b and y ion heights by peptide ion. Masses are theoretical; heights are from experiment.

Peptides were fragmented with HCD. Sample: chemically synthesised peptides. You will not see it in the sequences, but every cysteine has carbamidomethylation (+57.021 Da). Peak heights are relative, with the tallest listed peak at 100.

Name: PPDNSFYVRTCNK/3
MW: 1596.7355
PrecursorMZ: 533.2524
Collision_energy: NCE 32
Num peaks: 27
147.113 7 y1
195.113 1 b2
261.156 4 y2
310.140 3 b3
421.186 1 y3
424.183 3 b4
470.737 3 y7^2
511.215 11 b5
522.234 4 y4
538.762 3 b9^2
544.271 3 y8^2
587.787 6 y9^2
589.285 1 b10^2
644.809 27 y10^2
658.283 7 b6
669.301 10 b11^2
678.335 12 y5
702.322 34 y11^2
726.322 17 b12^2
750.849 100 y12^2
777.404 11 y6
821.346 4 b7
940.467 17 y7
1087.535 11 y8
1174.567 7 y9
1288.610 7 y10
1403.637 4 y11

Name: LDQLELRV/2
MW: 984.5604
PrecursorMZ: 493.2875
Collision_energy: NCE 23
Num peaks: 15
118.086 24 y1
229.118 56 b2
274.187 25 y2
357.177 68 b3
379.232 59 y6^2
387.271 42 y3
434.748 30 b7^2
436.745 12 y7^2
470.261 18 b4
516.314 100 y4
599.304 8 b5
629.398 100 y5
712.388 3 b6
757.457 83 y6
872.484 66 y7

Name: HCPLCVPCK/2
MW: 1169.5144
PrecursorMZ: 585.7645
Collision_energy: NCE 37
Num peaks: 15
147.113 14 y1
254.620 1 b4^2
298.097 78 b2
307.143 33 y2
334.636 1 b5^2
404.196 100 y3
437.220 2 y7^2
503.265 7 y4
508.234 9 b4
663.295 6 y5
668.264 12 b5
767.333 10 b6
776.379 4 y6
873.432 20 y7
1033.463 3 y8

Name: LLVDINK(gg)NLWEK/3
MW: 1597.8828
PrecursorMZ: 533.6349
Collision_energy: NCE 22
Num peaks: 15
147.113 2 y1
227.175 23 b2
276.155 2 y2
326.244 2 b3
441.271 2 b4
462.235 4 y3
466.253 1 y6^2
523.275 3 y7^2
575.319 2 y4
579.817 7 y8^2
637.330 13 y9^2
686.865 100 y10^2
689.362 4 y5
743.407 18 y11^2
1045.542 1 y7

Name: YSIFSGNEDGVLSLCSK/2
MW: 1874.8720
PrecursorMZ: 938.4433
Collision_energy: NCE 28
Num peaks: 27
147.113 7 y1
234.145 21 y2
251.103 32 b2
364.187 25 b3
394.175 60 y3
507.260 36 y4
511.255 11 b4
594.292 90 y5
598.287 4 b5
683.319 7 y13^2
707.376 75 y6
756.854 31 y14^2
769.352 4 b7
806.444 7 y7
813.396 19 y15^2
863.466 46 y8
898.394 6 b8
978.492 50 y9
1013.421 5 b9
1107.535 29 y10
1169.511 6 b11
1221.578 22 y11
1278.599 66 y12
1282.595 4 b12
1365.631 100 y13
1512.700 43 y14
1625.784 2 y15

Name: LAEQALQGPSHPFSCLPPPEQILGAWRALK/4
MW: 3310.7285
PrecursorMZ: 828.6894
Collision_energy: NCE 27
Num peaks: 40
147.113 7 y1
185.128 36 b2
314.171 17 b3
442.230 20 b4
513.267 29 b5
578.353 3 y10^2
626.351 13 b6
673.414 4 y5
727.394 7 y19^3
732.367 3 b14^2
739.928 19 y13^2
744.452 4 y6
754.409 13 b7
788.454 100 y14^2
801.473 33 y7
811.431 9 b8
812.383 4 b15^2
834.442 20 y22^3
853.449 84 y23^3
868.925 8 b16^2
896.136 28 y24^3
914.557 17 y8
933.830 36 y25^3
957.509 53 y26^3
968.527 8 y17^2
994.508 13 b27^3
995.516 15 b10
1000.195 11 y27^3
1027.641 7 y9
1042.062 4 y18^2
1043.210 5 y28^3
1066.889 4 y29^3
1090.588 21 y19^2
1132.575 8 b11
1279.670 4 y23^2
1343.700 3 y24^2
1381.795 5 y12
1478.848 13 y13
1575.901 8 y14
1736.842 3 b16

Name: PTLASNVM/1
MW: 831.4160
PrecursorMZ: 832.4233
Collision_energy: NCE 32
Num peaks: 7
150.058 14 y1
199.108 100 b2
312.192 62 b3
383.229 54 b4
470.261 20 b5
584.304 28 b6
683.372 34 b7

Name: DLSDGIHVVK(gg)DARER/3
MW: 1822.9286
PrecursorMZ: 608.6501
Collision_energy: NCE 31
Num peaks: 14
175.119 3 y1
229.118 13 b2
266.154 13 y4^2
316.150 2 b3
488.199 2 b5
494.270 4 y7^2
531.300 3 y4
543.804 8 y8^2
612.334 28 y9^2
668.876 4 y10^2
697.387 31 y11^2
754.900 25 y12^2
798.416 100 y13^2
1293.643 1 b11

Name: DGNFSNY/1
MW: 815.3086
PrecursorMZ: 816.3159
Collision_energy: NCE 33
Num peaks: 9
173.056 17 b2
182.081 6 y1
287.099 100 b3
296.124 12 y2
383.156 4 y3
434.167 28 b4
521.199 8 b5
530.225 2 y4
635.242 1 b6

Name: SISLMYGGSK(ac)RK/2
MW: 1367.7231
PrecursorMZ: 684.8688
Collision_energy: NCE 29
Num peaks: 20
147.113 8 y1
201.123 37 b2
288.155 29 b3
303.214 1 y2
337.701 1 y6^2
401.239 15 b4
419.233 9 y7^2
484.753 20 y8^2
532.280 7 b5
541.295 19 y9^2
560.352 4 y4
584.811 78 y10^2
617.373 13 y5
641.353 6 y11^2
674.394 67 y6
837.458 100 y7
968.498 64 y8
1081.582 13 y9
1168.614 42 y10
1222.625 2 b11

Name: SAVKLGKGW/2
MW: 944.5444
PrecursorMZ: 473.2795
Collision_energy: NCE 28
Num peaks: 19
159.076 51 b2
205.097 23 y1
258.145 22 b3
262.119 39 y2
344.711 32 y6^2
371.235 6 b8^2
386.240 9 b4
390.214 10 y3
394.245 77 y7^2
429.763 28 y8^2
447.235 53 y4
499.324 31 b5
556.345 9 b6
560.319 94 y5
684.440 21 b7
688.414 100 y6
741.462 18 b8
787.482 46 y7
858.520 3 y8